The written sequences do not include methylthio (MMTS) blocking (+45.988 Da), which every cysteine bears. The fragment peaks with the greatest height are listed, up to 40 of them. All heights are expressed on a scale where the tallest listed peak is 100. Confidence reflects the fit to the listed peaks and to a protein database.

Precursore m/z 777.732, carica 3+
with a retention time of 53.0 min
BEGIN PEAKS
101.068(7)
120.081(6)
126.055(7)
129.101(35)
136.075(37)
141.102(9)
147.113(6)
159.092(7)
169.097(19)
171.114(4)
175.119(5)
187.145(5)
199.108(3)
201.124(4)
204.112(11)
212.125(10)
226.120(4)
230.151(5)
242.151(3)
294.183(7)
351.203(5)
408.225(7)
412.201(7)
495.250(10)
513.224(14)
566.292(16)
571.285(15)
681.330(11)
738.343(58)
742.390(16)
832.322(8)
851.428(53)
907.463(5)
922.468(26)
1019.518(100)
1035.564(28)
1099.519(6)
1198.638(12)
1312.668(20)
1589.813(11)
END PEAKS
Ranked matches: {"TKPAGWTPPVYNPALGDASGFGK": "99%"}
Monoisotopic mass: 2330.1695 Da
Explained intensity: 85%
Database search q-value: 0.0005
Labelled peaks: 120.081 imm F; 129.101 y1-18; 136.075 imm Y; 141.102 int PA-28; 147.113 y1; 159.092 imm W; 169.097 int PA; 171.114 int LG; 199.108 int TP; 226.120 int PAG; 230.151 b2; 242.151 int ALG; 294.183 int PPV; 351.203 y3; 408.225 y4; 412.201 int PAGW; 566.292 y6; 571.285 int PPVYN; 681.330 y7; 738.343 y8; 742.390 b7; 851.428 y9; 922.468 y10; 1019.518 y11; 1035.564 b10; 1198.638 b11; 1312.668 b12; 1589.813 y16

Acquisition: Sampled organism(s): Acipenser baerii. The enzyme used for digestion was trypsin. The instrument in this experiment was Orbitrap Exploris 480.